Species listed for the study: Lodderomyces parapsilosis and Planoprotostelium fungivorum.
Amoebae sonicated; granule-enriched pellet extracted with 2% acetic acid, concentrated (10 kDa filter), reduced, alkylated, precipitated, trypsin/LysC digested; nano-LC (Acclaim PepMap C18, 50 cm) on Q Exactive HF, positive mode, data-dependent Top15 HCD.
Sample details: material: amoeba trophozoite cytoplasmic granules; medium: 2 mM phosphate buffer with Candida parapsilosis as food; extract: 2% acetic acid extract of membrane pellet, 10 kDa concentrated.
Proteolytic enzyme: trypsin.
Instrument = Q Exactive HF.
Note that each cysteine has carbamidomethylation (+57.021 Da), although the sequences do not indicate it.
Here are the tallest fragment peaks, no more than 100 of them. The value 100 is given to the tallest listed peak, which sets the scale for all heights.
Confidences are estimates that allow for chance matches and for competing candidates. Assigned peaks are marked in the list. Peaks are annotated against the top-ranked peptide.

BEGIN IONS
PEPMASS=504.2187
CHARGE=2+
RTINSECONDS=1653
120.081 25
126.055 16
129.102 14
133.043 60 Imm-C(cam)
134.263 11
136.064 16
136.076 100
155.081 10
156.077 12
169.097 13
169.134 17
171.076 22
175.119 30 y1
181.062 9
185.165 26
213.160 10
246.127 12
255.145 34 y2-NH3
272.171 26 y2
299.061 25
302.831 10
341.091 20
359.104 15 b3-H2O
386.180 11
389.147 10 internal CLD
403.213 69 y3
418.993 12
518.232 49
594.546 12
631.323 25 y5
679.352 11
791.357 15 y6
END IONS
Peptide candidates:
* ESCLDMPR (0.99)
Formula: C39H66N12O15S2 | Calculated monoisotopic mass: 1006.4212 Da | Precursor mass error: +1.6 ppm | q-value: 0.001 | Source protein: UNC93-like protein MFSD11 (PROFUN_12634, A0A2P6N736) | Residues: 87-94 | Taxon: Planoprotostelium fungivorum | Measured neutral mass: 1006.423 Da | Residues whose order the peaks leave open: E1-S2, L4-D5